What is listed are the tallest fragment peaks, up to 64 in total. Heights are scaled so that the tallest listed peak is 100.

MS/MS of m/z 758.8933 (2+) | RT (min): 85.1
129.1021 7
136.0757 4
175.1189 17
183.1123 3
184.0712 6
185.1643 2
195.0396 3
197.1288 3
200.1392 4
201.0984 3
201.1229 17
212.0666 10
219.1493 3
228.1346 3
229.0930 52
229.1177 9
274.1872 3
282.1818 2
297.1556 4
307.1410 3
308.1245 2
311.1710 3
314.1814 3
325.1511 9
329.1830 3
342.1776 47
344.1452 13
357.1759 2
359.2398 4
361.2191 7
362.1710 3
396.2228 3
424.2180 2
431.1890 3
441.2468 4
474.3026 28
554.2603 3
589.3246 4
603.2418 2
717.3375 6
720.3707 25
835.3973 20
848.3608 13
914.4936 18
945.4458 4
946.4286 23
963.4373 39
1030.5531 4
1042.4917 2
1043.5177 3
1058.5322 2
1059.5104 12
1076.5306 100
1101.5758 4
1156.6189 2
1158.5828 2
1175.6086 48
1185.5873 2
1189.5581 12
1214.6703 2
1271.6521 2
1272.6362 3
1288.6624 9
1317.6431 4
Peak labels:
| m/z | ion |
|---|---|
| 175.1189 | y1 +R |
| 274.1872 | y2 +V |
| 361.2191 | y3 +S |
| 474.3026 | y4 +I |
| 589.3246 | y5 +D |
| 720.3707 | y6 +M |
| 835.3973 | y7 +D |
| 1076.5306 | y9 +LQ |
| 1175.6086 | y10 +V |
| 229.0930 | b2 +NN |
| 342.1776 | b3 +L |
| 441.2468 | b4 +V |
| 945.4458 | y8-18 |
| 946.4286 | y8-17 |
| 1058.5322 | y9-18 |
| 1059.5104 | y9-17 |
| 1158.5828 | y10-17 |
| 212.0666 | b2-17 |
| 325.1511 | b3-17 |
| 424.2180 | b4-17 |
| 201.0984 | a2 |
| 314.1814 | a3 |
| 183.1123 | int IS-18 |
| 200.1392 | int NL-28 |
| 201.1229 | int IS |
| 228.1346 | int NL |
| 229.1177 | int DI |
| 357.1759 | int LQD |
Interpretation: NNLVLQDMDISVR [99%]
Calculated monoisotopic mass: 1515.7715 Da
Matched intensity: 70%
Bond coverage: 10 of 12

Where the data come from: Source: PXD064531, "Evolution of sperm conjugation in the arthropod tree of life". Sample conditions: organism: Cuerna striata; material: spermatostyles (pooled from several males); extract: SDS-PAGE gel slice, in-gel tryptic digest; fraction: gel slice 2. Protein cleavage by trypsin. These spectra were measured on Orbitrap Fusion Lumos.